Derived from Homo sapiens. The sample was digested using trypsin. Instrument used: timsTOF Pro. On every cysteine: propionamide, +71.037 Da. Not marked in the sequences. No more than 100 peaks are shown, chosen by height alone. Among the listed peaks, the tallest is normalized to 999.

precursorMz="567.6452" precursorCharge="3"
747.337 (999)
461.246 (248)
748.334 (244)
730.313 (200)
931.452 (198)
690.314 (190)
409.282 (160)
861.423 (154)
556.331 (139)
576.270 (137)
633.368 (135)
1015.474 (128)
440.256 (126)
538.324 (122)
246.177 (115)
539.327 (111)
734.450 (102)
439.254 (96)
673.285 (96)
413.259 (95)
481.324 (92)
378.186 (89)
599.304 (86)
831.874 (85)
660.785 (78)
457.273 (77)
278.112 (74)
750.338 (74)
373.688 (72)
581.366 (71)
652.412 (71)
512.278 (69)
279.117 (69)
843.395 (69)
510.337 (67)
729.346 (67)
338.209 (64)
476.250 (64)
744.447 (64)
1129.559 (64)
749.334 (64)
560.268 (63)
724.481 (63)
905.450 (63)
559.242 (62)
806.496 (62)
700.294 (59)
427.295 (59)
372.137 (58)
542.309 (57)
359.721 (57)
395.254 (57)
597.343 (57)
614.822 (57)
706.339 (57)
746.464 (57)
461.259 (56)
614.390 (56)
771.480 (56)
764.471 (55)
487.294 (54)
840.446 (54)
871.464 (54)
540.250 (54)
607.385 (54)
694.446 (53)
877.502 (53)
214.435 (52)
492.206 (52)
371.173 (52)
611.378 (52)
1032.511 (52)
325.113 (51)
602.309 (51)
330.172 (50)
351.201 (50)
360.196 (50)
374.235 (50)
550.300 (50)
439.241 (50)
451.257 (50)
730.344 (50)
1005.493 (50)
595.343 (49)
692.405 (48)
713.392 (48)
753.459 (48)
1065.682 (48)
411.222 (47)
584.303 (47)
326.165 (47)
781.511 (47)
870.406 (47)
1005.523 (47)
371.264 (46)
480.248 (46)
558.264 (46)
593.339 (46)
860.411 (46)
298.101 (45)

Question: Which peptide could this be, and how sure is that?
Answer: ELTLVLTAIGNDTANR (99%)

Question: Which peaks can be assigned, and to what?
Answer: 360.196 y3; 461.246 y4; 576.270 y5; 690.314 y6; 747.337 y7; 860.411 y8; 931.452 y9; 1032.511 y10; 457.273 b4; 556.331 b5; 558.264 y5-H2O; 559.242 y5-NH3; 673.285 y6-NH3; 730.313 y7-NH3; 843.395 y8-NH3; 1015.474 y10-NH3; 326.165 b3-H2O; 439.254 b4-H2O; 538.324 b5-H2O; 748.334 y7 iso1; 749.334 y7 iso2